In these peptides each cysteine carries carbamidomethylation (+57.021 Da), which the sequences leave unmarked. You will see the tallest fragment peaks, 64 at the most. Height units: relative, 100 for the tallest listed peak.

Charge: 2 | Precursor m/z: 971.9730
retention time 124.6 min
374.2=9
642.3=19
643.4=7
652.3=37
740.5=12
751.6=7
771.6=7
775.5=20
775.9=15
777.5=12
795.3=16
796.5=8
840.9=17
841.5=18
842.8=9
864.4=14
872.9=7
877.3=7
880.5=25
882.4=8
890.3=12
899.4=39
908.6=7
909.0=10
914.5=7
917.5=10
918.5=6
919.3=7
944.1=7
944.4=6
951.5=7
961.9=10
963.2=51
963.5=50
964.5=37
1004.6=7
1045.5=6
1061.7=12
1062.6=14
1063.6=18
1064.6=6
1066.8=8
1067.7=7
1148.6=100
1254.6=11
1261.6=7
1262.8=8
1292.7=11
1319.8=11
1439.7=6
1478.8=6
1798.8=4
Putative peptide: VYMACGISGSFQHMGGIK [near certain, 99%]
Mods: only the fixed ones
Molecular formula: C84H131N23O24S3
Theoretical neutral mass: 1941.8899 Da
Precursor error: +21.3 ppm
Intensity explained: 46%
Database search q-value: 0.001
Observed mass: 1941.931 Da
Interpreted peaks: {"1148.6": "y11", "963.2": "precursor-H2O++", "899.4": "y8-H2O or b17++", "775.5": "y15++", "642.3": "y6", "840.9": "y16++", "795.3": "b7", "864.4": "b8-H2O", "777.5": "b7-H2O", "917.5": "y8", "374.2": "y4", "882.4": "b8", "796.5": "b7 isotope", "643.4": "y6 isotope", "1261.6": "y12", "1004.6": "y9", "1478.8": "y14", "918.5": "y8 isotope"}

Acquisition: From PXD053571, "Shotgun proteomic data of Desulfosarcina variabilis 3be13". The sample under study is from Desulfosarcina variabilis str. Montpellier. Cell pellets lysed in urea/thiourea, reduced, alkylated, trypsin digested in solution; nanoLC 240-min gradient, captive spray, amaZon speed ETD ion trap, positive mode, top 20 MS/MS. The sample: strain: 3be13; material: cell pellet. The proteins underwent trypsin digestion. Spectra from Bruker Daltonics amaZon series. Fragments were measured at unit resolution, so match them within 0.5 m/z.